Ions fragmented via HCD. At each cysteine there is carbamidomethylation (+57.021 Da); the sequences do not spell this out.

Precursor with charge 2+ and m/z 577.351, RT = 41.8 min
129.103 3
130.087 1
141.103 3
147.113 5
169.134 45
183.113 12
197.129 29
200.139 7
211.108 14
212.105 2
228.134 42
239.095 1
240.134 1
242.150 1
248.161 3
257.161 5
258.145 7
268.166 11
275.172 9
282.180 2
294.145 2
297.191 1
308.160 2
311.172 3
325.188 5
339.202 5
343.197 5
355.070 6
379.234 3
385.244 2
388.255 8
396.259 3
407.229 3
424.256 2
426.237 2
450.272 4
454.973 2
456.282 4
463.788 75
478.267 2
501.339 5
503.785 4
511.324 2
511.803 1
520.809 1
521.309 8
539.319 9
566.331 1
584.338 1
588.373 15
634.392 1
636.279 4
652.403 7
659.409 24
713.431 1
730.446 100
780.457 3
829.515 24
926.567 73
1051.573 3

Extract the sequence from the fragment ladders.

In neutral form, the 2+ precursor at m/z 577.351 has a mass of 1152.687 Da.

y series (read from the C-terminus; start 19.018, water plus a proton):
y1 147.113: +128.095 = K
y2 275.172: +128.059 = Q
y3 388.255: +113.083 = L/I
y4 501.339: +113.084 = L/I
y5 588.373: +87.034 = S
y6 659.409: +71.036 = A
y7 730.446: +71.037 = A
y8 829.515: +99.069 = V
y9 926.567: +97.052 = P
Delta (MH+ - last y): 227.13 = a gap that may be A + R, or L/I + N, or Q + V (this step gives no order)

b fragments, read from the N-terminus, starting with one proton (1.007):
b2 228.134: +227.127 = a gap that may be A + R, or L/I + N, or Q + V (this step gives no order)
b3 325.188: +97.054 = P
b4 424.256: +99.068 = V
b6 566.331: +142.075 = tentatively A + A

These singly charged ions give only part of the sequence: <gap 227.127>PVAASLLQK. L is written for L/I.

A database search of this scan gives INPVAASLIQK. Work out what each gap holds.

227.127 = IN (calculated 227.127)
The peptide's calculated mass is 1152.687 Da.

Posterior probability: 0.99
Labelled peaks:
* 730.45 = y7
* 463.79 = y9++
* 926.57 = y9
* 169.13 = internal-PV-CO
* 228.13 = b2
* 197.13 = internal-PV
* 829.52 = y8
* 659.41 = y6
* 588.37 = y5
* 211.11 = b2-NH3
* 268.17 = internal-PVA
* 275.17 = y2
* 539.32 = internal-PVAASL
* 388.26 = y3
* 200.14 = a2
* 258.15 = y2-NH3
* 147.11 = y1
* 501.34 = y4
* 343.20 = internal-AASL
* 325.19 = b3
* 257.16 = y2-H2O
* 339.20 = internal-PVAA
* 311.17 = internal-NPV
* 129.10 = y1-H2O
* 407.23 = b4-NH3
* 396.26 = a4
* 212.11 = internal-NP
* 478.27 = b5-NH3
* 385.24 = internal-ASLI
* 308.16 = b3-NH3
* 424.26 = b4
* 426.24 = internal-PVAAS
* 566.33 = b6
* 520.81 = y10++
* 297.19 = a3
* 242.15 = internal-IQ
* 511.80 = y10-H2O++
* 130.09 = y1-NH3